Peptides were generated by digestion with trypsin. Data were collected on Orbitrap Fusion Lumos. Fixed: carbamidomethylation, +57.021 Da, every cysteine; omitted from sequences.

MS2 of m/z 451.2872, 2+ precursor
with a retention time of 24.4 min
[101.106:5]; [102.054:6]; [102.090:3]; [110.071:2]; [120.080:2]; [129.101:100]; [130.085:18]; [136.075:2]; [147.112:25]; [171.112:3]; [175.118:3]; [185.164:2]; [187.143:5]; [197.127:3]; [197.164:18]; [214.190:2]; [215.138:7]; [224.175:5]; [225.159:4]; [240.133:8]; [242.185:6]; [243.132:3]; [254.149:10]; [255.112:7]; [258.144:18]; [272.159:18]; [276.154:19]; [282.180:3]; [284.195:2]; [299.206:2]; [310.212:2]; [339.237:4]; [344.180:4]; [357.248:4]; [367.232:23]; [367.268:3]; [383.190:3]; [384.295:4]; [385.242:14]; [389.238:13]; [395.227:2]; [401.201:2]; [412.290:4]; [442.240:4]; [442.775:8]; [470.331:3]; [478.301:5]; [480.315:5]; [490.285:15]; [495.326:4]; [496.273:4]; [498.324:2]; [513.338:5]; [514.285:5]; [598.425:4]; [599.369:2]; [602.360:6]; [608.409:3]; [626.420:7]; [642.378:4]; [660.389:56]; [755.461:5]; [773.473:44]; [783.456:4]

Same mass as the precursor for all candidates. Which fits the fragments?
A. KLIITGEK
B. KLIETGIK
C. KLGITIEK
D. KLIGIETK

C fits best.

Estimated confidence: 0.99
Matched peaks:
147.112 y1
276.154 y2
389.238 y3
490.285 y4
660.389 y6
773.473 y7
242.185 b2
299.206 b3
412.290 b4
513.338 b5
626.420 b6
755.461 b7
129.101 y1-H2O
130.085 y1-NH3
258.144 y2-H2O
642.378 y6-H2O
224.175 b2-H2O
225.159 b2-NH3
282.180 b3-NH3
495.326 b5-H2O
608.409 b6-H2O
101.106 a1
214.190 a2
384.295 a4
598.425 a6
442.775 precursor-NH3^2
171.112 int(LG)
187.143 int(IT-CO)
197.127 int(IT-H2O)
215.138 int(IT)
243.132 int(IE)
254.149 int(GIT-H2O)
272.159 int(GIT)
284.195 int(LGI)
344.180 int(TIE)
385.242 int(LGIT)
102.054 immonium E